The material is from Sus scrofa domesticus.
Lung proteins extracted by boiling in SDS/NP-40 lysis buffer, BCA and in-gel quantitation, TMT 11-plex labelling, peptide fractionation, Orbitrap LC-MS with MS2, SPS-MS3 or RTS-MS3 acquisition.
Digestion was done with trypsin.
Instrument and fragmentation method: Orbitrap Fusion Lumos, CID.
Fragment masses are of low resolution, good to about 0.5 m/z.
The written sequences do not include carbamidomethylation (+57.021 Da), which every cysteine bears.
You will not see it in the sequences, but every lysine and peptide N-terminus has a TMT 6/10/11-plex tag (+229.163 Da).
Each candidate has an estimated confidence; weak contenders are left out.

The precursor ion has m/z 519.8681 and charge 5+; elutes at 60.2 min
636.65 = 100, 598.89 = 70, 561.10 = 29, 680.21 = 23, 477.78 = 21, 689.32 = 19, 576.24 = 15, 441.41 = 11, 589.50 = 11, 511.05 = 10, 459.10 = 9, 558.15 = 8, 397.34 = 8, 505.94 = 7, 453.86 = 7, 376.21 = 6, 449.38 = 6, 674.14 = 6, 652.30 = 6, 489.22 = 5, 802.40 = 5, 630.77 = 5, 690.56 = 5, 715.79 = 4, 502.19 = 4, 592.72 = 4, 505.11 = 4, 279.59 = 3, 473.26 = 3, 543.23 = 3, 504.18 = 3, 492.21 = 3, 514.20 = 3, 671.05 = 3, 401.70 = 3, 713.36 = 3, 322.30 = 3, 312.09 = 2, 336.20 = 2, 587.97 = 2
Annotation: y2 312.09, y3 459.10, y12++ 715.79, y12+++ 477.78, y15+++ 598.89, y16+++ 636.65, b3 489.22, b4 576.24, b5 689.32, b6 802.40, y4 or b4-H2O 558.15, y14+++ or y9++ 561.10, b11++ or b17+++ 680.21
Peptide call: SGDSLLLLHHGDFSAEEVFHR
Assignment confidence: almost certain, 99%
Next best: -
Calculated monoisotopic mass: 2594.3080 Da | Precursor error: -1.5 ppm | Bonds covered: 7 of 20 | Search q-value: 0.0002 | Neutral mass: 2594.304 Da | Order taken from the database: S1-D3, L7-H9, H10-V18, H20-R21